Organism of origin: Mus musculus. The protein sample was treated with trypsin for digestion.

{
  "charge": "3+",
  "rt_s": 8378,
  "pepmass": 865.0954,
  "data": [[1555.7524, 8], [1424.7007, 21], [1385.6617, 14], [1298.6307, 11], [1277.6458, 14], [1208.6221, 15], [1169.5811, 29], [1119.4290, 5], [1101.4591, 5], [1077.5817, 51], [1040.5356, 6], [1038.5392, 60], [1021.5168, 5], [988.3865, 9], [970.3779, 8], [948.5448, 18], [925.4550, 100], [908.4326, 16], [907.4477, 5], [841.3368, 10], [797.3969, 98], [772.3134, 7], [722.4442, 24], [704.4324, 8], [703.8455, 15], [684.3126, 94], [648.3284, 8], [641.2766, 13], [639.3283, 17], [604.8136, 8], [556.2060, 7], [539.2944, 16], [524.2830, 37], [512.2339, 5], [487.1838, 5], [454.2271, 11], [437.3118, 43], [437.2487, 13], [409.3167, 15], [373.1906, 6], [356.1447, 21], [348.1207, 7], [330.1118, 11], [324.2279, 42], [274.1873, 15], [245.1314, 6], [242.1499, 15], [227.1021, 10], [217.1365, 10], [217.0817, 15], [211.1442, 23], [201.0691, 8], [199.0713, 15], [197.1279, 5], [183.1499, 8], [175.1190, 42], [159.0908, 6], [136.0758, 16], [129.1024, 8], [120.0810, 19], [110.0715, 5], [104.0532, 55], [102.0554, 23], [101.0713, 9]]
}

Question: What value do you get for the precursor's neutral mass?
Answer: Mass (neutral) 2592.264 Da, computed as (m/z − 1.00728) × 3.

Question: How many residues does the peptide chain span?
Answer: 22 residues long.

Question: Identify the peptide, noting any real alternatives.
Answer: IPLIPSTPEEMSEMLQLC[+57.0215]SYVR
Estimated probability: 95%
Close rivals: n/a

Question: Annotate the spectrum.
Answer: y(1) +R 175.1190, y(2) +V 274.1873, y(3) +Y 437.2487, y(4) +S 524.2830, y(5) +C[+57.0215] 684.3126, y(6) +L 797.3969, y(7) +Q 925.4550, y(8) +L 1038.5392, y(9) +M 1169.5811, y(10) +E 1298.6307, y(11) +S 1385.6617, b(2) +IP 211.1442, b(3) +L 324.2279, b(4) +I 437.3118, b(7) +PST 722.4442, b(9) +PE 948.5448, b(10) +E 1077.5817, b(11) +M 1208.6221, b(13) +SE 1424.7007, y(7)-H2O 907.4477, y(7)-NH3 908.4326, y(7)-H2O^2+ 454.2271, y(8)-NH3 1021.5168, b(7)-H2O 704.4324, b(12)-H2O 1277.6458, a(2) 183.1499, a(4) 409.3167, int(SE-H2O) 199.0713, int(SE) 217.0817, int(ML-CO) 217.1365, int(PE) 227.1021, int(LQ) 242.1499, int(ML) 245.1314, int(EMS-H2O) 330.1118, int(EMS) 348.1207, int(PEE) 356.1447, int(MLQ) 373.1906, int(PEEM) 487.1838, int(PSTPE) 512.2339, int(PSTPEE) 641.2766, imm. Q 101.0713, imm. E 102.0554, imm. M 104.0532, imm. Y 136.0758

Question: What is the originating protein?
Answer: Monoacylglycerol lipase ABHD6 (Abhd6, Q8R2Y0), residues 200 to 221.